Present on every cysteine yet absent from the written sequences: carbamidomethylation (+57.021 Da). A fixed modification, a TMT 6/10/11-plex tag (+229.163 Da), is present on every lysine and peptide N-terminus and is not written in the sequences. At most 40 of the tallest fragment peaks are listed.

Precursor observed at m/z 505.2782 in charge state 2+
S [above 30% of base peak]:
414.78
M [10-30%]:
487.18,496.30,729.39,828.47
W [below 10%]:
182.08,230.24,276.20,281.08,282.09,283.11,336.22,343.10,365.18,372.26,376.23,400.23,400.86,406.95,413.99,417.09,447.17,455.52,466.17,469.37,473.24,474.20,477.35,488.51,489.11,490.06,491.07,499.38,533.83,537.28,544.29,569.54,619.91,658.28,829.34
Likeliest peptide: GSVAGGAVY
ID confidence: confident, 99%
Competing matches: none close
Modifications: only the fixed ones; Molecular formula: C42[13C]4H73N10[15N]O14; Calculated monoisotopic mass: 1008.5443 Da; Error: -2.4 ppm; Bond coverage: 4 of 8; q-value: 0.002; Protein match: MICOS complex subunit MIC13 (Micos13, M0R719); Species: Rattus norvegicus; Specificity: one end was not made by the enzyme; Residues the ladder does not order: G1-V3, G5-A7
Matched peaks:
y1: 182.08
y2: 281.08
b3: 473.24
b3 13C: 474.20
p-H2O++: 496.30
b4: 544.29
b7: 729.39
b8: 828.47
b8 13C: 829.34

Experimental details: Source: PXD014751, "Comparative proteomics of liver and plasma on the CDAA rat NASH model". Species: Rattus norvegicus. Rats were fed a choline-deficient L-amino acid-defined (CDAA) diet with cholesterol to induce NASH or a choline-supplemented (CSAA) control diet, and liver and plasma were profiled by TMT proteomics at 12 weeks to find fibrosis-predictive plasma biomarkers. Healthy and diseased animals were distributed equally across TMT plexes, and the results were integrated with liver RNA-Seq and histology. The sample: strain: Han Wistar (RjHan:WI); time: 12 weeks on diet; diet: CDAA and CSAA animals mixed in one TMT plex. Proteins were proteolysed with trypsin. Instrument: Orbitrap Fusion Lumos (fragmentation by CID). Fragment tolerance: 0.5 m/z.